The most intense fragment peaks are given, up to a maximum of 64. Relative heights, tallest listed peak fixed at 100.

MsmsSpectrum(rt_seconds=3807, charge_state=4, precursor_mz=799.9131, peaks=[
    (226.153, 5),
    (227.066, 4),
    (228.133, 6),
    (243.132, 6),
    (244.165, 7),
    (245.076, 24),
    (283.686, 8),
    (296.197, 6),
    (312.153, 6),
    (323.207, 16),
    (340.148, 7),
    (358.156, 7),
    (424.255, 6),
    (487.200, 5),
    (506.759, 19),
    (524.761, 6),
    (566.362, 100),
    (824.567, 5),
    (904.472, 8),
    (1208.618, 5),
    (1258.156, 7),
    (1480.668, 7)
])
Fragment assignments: 244.165 y2 | 566.362 y5 | 283.686 y5²⁺ | 245.076 b2 | 358.156 b3 | 487.200 b4 | 226.153 y2-H2O | 227.066 b2-H2O | 340.148 b3-H2O | 228.133 internal VQ | 243.132 internal LE | 296.197 internal PVV | 323.207 internal PPK | 424.255 internal PVVQ
Leading candidate: EDLEPVVQQLFTLSTEKDLESNDPPKPK
Confidence: 60%
Other contenders: none found

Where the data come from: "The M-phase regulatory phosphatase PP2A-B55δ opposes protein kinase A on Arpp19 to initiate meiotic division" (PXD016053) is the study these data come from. Material from Xenopus laevis was analysed. Proteins were digested with trypsin. The peptides were measured on Q Exactive Plus.